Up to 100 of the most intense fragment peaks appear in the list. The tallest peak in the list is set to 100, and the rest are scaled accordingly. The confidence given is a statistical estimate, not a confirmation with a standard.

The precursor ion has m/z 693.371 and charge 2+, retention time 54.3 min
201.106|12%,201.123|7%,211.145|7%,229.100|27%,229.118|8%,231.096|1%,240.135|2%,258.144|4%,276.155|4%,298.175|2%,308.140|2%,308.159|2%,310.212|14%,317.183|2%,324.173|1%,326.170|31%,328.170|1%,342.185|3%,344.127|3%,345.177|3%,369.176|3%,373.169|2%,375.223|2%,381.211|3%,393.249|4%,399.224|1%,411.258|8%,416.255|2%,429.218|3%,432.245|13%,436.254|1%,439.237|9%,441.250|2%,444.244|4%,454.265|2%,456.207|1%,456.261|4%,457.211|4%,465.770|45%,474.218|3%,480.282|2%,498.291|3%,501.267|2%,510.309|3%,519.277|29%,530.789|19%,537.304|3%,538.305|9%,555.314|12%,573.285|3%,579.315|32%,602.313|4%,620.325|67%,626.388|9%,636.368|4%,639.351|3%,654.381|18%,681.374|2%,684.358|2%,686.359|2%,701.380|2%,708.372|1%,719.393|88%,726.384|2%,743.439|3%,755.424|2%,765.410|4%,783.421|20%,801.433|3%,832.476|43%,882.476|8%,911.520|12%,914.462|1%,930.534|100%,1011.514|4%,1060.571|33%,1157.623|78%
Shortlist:
1) DIPMPLVTSGVEK | 0.99
Molecular formula: C61H104N14O20S
Theoretical neutral mass: 1384.7272 Da
Intensity explained: 69%
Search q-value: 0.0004
Order taken from the database: D1-I2, E12-K13
Peak labels: 719.393 -> y7, 1157.623 -> y11, 620.325 -> y6, 832.476 -> y8, 1060.571 -> y10, 579.315 -> y11²⁺, 326.170 -> b3, 519.277 -> y5, 229.100 -> int PM, 530.789 -> y10²⁺, 310.212 -> int PLV, 432.245 -> y4, 911.520 -> y9-H2O, 201.106 -> int PM-CO, 555.314 -> int PLVTSG, 439.237 -> int IPMP, 538.305 -> int PMPLV, 411.258 -> int PLVT, 229.118 -> b2, 211.145 -> int IP, 201.123 -> a2, 258.144 -> y2-H2O, 457.211 -> b4, 602.313 -> y6-H2O, 456.261 -> y9-H2O²⁺, 1011.514 -> b10, 276.155 -> y2, 639.351 -> int PMPLVT, 498.291 -> int PLVTS, 342.185 -> int IPM, 429.218 -> a4, 345.177 -> int VTSG, 701.380 -> y7-H2O, 375.223 -> y3, 441.250 -> int MPLV, 501.267 -> y5-H2O, 298.175 -> a3, 373.169 -> int SGVE, 308.159 -> b3-H2O

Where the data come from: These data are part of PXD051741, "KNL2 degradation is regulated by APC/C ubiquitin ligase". Sample from Arabidopsis thaliana. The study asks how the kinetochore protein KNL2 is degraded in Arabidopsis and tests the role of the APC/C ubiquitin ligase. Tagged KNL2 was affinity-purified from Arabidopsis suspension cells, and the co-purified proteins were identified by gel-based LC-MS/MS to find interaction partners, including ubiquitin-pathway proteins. Sample details: extract: IgG bead affinity purification, in-gel tryptic digest. Digestion was done with trypsin. Data acquired on maXis.